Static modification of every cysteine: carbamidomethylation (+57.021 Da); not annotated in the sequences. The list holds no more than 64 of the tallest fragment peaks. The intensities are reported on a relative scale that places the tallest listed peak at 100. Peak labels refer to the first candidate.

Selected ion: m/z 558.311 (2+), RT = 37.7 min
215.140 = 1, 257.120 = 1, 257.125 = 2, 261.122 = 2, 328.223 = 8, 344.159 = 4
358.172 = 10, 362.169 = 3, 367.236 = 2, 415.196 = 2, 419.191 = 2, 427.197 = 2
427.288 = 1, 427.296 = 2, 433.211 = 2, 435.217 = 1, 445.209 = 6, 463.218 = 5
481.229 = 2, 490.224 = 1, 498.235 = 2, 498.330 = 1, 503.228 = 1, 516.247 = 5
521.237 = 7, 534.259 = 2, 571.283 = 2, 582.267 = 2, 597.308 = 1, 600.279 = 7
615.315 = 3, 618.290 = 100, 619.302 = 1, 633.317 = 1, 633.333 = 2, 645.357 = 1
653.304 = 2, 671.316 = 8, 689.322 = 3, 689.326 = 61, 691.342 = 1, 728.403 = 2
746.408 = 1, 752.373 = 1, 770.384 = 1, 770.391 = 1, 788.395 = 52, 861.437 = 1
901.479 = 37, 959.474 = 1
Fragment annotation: 257.13 -> y2 | 358.17 -> y3 | 521.24 -> y4 | 618.29 -> y5 | 689.33 -> y6 | 788.40 -> y7 | 901.48 -> y8 | 215.14 -> b2 | 328.22 -> b3 | 427.29 -> b4 | 498.33 -> b5 | 503.23 -> y4-H2O | 600.28 -> y5-H2O | 671.32 -> y6-H2O | 770.38 -> y7-H2O | 261.12 -> internal-PY | 344.16 -> internal-PYT-H2O | 362.17 -> internal-PYT | 433.21 -> internal-APYT | 463.22 -> internal-PYTT
Leading candidate: TLIVAPYTTH (almost certain)
Modifications: none | Molecular formula: C52H82N12O15 | Calculated monoisotopic mass: 1114.6023 Da | Explained intensity: 84% | Bonds covered: 7 of 9 | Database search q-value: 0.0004

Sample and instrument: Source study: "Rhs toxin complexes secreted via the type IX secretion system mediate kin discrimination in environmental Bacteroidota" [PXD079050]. The sample under study is from Chryseobacterium nematophagum. Proteins were digested with trypsin. The experiment used timsTOF HT as its mass spectrometer.